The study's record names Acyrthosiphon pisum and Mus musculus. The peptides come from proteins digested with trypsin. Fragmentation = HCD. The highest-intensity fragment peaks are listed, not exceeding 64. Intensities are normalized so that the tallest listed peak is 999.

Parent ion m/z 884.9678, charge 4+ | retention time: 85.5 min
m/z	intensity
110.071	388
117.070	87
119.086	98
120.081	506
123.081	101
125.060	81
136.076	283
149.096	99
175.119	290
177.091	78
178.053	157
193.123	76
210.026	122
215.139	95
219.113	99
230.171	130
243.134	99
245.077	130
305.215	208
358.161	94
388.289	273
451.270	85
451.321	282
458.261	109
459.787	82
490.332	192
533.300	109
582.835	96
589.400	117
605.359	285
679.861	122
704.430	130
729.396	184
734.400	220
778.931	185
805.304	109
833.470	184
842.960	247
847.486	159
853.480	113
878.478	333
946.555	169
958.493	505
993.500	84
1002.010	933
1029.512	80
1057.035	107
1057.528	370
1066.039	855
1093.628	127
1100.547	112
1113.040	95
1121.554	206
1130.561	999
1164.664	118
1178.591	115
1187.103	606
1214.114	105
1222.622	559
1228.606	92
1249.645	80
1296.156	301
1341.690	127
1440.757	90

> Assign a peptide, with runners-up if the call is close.
1. VGK[+304.2071]DELFALEQSC[+57.0215]AQVVLQAANERNVSTR	0.99

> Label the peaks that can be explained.
120.081 → immonium F
175.119 → y1
215.139 → EL-CO internal
219.113 → FA internal
243.134 → EL internal
245.077 → DE internal
305.215 → whole tag
358.161 → DEL internal
490.332 → GK[+304.2071] internal
582.835 → b8++
589.400 → b3
605.359 → GK[+304.2071]D internal
679.861 → y12++
704.430 → b4
729.396 → y13++
734.400 → GK[+304.2071]DE internal
778.931 → y14++
833.470 → b5
842.960 → y15++
878.478 → y16++
946.555 → b6
958.493 → y17++
993.500 → y18-NH3++
1002.010 → y18++
1029.512 → y9-NH3
1057.035 → y19-H2O++
1057.528 → y19-NH3++
1066.039 → y19++
1093.628 → b7
1100.547 → y10-NH3
1121.554 → y20-H2O++
1130.561 → y20++
1164.664 → b8
1178.591 → y21-NH3++
1187.103 → y21++
1214.114 → y22-NH3++
1222.622 → y22++
1228.606 → y11-NH3
1296.156 → y23++
1341.690 → y12-NH3
1440.757 → y13-NH3

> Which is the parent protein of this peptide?
Fascin (Fscn1, Q61553, Mus musculus), residues 248 to 276.

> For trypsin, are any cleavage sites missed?
Cleavage did not occur after K3 and R24; the total is 2.

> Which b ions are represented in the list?
b3, b4, b5, b6, b7 and b8.